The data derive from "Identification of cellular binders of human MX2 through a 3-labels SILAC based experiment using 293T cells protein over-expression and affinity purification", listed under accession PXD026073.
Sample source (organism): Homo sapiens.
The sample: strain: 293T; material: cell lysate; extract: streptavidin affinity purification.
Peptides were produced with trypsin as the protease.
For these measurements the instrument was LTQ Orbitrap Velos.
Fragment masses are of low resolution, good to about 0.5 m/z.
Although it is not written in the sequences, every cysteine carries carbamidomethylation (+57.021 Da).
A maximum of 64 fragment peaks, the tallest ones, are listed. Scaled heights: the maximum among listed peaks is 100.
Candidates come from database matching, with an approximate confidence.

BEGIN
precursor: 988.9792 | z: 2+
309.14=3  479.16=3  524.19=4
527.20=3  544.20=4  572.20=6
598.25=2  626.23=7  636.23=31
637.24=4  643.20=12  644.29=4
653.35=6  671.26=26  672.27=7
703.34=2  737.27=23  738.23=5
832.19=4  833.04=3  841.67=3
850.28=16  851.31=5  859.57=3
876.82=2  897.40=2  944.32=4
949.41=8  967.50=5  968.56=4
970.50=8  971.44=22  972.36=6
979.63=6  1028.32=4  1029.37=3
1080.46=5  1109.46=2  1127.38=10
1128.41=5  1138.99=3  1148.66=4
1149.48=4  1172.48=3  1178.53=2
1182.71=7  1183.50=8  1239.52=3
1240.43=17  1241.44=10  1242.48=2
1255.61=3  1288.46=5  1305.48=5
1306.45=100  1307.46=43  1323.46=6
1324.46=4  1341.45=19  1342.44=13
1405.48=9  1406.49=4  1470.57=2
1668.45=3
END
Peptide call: FFGGYVPEMVLTPDDQR[+6.0201]
ID confidence: 99%
Modified residues: a heavy SILAC label on R17
Formula: C84[13C]6H131N21O27S
Backbone bonds with an ion: 8 of 16
Protein's organism: Homo sapiens
Measured neutral mass: 1975.944 Da
Order taken from the database: F1-Y5, P7-E8, P13-D15, Q16-R17
Marked peaks:
309.14  y2
544.20  a5
572.20  b5
636.23  y5
637.24  y5 M+1
643.20  a6
653.35  b6-H2O
671.26  b6
672.27  b6 M+1
703.34  y12++
737.27  y6
738.23  y6 M+1
850.28  y7
851.31  y7 M+1
897.40  b8
949.41  y8
1028.32  b9
1029.37  b9 M+1
1080.46  y9
1109.46  b10-H2O
1127.38  b10
1128.41  b10 M+1
1240.43  b11
1241.44  b11 M+1
1288.46  y11-H2O
1306.45  y11
1307.46  y11 M+1
1323.46  b12-H2O
1324.46  b12-H2O M+1
1341.45  b12
1342.44  b12 M+1
1405.48  y12
1406.49  y12 M+1
1668.45  b15